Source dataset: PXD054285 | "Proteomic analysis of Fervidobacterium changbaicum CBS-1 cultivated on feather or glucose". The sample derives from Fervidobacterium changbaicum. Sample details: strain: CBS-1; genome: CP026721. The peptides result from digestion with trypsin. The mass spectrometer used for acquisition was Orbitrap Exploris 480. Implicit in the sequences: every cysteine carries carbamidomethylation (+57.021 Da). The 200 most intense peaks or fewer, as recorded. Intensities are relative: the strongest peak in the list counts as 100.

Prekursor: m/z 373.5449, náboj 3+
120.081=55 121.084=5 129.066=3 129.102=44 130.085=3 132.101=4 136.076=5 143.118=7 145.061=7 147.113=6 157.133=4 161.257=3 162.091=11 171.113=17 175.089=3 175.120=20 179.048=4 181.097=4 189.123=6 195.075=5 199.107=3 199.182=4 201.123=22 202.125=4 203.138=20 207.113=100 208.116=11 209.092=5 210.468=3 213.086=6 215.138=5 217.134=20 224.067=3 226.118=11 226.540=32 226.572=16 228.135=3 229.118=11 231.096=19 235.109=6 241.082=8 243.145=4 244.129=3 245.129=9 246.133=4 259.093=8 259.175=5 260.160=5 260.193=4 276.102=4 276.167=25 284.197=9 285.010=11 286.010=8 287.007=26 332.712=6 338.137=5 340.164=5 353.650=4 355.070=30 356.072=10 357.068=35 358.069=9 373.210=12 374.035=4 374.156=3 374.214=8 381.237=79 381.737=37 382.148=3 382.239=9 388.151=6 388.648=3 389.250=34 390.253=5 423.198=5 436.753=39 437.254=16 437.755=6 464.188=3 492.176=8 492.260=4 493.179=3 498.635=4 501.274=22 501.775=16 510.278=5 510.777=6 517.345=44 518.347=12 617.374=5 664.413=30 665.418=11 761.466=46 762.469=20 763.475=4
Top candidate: VEEPFKITR
Probability: 0.99
Competing matches: none found
PTMs: none; Chemical formula: C51H83N13O15; Calculated mass: 1117.6132 Da; Share of listed intensity explained: 53%; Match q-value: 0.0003; Protein match: Uncharacterized protein (CBS1_04960, A0ABX5QRW9); Protein's organism: Fervidobacterium changbaicum; Cleavage: one end was not made by the enzyme
Annotation:
- Imm-F, 120.081
- Imm-F iso1, 121.084
- y1, 175.120
- a2, 201.123
- a2 iso1, 202.125
- internal-IT, 215.138
- internal-PF-28, 217.134
- b2, 229.118
- internal-EE-28, 231.096
- internal-EE-18, 241.082
- internal-PF, 245.129
- internal-PF iso1, 246.133
- internal-EE, 259.093
- y4^2, 259.175
- y2, 276.167
- y5^2, 332.712
- y6^2, 381.237
- y6^2 iso1, 381.737
- y6^2 iso2, 382.239
- y3, 389.250
- y3 iso1, 390.253
- y7-18^2, 436.753
- y7-18^2 iso1, 437.254
- y7-18^2 iso2, 437.755
- y8-18^2, 501.274
- y8-18^2 iso1, 501.775
- y8^2, 510.278
- y8^2 iso1, 510.777
- y4, 517.345
- y4 iso1, 518.347
- y5, 664.413
- y5 iso1, 665.418
- y6, 761.466
- y6 iso1, 762.469
- y6 iso2, 763.475